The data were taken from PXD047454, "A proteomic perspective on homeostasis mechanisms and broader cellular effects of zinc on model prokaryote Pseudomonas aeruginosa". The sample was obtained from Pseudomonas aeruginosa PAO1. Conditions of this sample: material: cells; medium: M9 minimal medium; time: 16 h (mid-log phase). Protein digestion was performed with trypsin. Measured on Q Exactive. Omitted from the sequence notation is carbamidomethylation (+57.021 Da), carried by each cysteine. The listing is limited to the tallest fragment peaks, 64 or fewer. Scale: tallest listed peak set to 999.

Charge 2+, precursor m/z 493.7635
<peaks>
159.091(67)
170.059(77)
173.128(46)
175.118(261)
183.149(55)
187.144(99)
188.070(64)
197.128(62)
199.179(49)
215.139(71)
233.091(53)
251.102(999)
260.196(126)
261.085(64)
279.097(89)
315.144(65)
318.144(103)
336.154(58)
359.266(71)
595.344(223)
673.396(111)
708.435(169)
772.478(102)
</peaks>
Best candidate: DYLSTFLK
Conf.: highly likely
Close rivals: nothing close
Mods: none | Theoretical neutral mass: 985.5120 Da | Mass error: +0.4 ppm | Cleavages seen: 3 of 7 | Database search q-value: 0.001 | Protein: CstA N-terminal domain-containing protein (PA4606, Q9HVI3) | Species: Pseudomonas aeruginosa | Precursor neutral mass: 985.512 Da | Residues whose order the peaks leave open: D1-Y2, S4-F6, L7-K8
Ions assigned:
251.102	a2+
260.196	y2+
261.085	b2-H2O+
279.097	b2+
318.144	int STF-H2O
336.154	int STF
595.344	y5+
708.435	y6+